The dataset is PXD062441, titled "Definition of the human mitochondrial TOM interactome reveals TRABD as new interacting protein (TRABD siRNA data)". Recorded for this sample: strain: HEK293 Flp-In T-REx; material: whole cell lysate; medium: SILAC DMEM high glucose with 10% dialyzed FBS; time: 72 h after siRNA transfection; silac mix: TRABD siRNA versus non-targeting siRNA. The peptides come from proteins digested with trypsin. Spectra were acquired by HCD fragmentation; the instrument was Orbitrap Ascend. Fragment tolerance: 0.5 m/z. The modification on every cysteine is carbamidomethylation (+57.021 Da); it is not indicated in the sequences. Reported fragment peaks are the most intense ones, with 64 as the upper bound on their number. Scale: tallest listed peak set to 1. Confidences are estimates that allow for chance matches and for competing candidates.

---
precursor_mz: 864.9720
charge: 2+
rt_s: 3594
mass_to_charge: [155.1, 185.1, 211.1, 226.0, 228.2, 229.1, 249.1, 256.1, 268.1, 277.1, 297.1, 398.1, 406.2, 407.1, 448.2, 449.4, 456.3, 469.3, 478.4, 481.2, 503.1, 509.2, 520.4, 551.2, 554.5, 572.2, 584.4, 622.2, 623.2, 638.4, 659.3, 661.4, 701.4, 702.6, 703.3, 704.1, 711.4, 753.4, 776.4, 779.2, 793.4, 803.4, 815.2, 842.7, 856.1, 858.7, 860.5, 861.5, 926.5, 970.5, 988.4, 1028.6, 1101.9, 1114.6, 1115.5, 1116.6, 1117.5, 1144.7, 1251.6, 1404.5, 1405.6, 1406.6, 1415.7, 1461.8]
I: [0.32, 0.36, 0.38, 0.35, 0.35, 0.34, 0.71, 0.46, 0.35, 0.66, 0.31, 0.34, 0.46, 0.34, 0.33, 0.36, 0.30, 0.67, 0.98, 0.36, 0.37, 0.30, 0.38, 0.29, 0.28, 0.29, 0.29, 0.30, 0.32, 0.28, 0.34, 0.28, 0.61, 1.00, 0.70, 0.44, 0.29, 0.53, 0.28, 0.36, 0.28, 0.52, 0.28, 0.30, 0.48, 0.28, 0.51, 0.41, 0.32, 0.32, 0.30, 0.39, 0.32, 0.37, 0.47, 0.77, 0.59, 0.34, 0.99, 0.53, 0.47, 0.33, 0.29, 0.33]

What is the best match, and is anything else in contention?
FTISDHPQPIDPLLK[Label:13C(6)15N(2)]
Est. probability: 99%

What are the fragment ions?
y(1) (155.1); b(2) (249.1); y(2) (268.1); y(4) (478.4); b(6) (701.4); y(7) (803.4); precursor-H2O 2+ (856.1); b(8) (926.5); y(9) (1028.6); b(11) (1251.6); b(13) (1461.8)

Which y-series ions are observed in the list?
y1, y2, y4, y7 and y9.

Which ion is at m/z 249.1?
The signal at m/z 249.1 is annotated b(2): the first 2 residues (FT), charge 1+.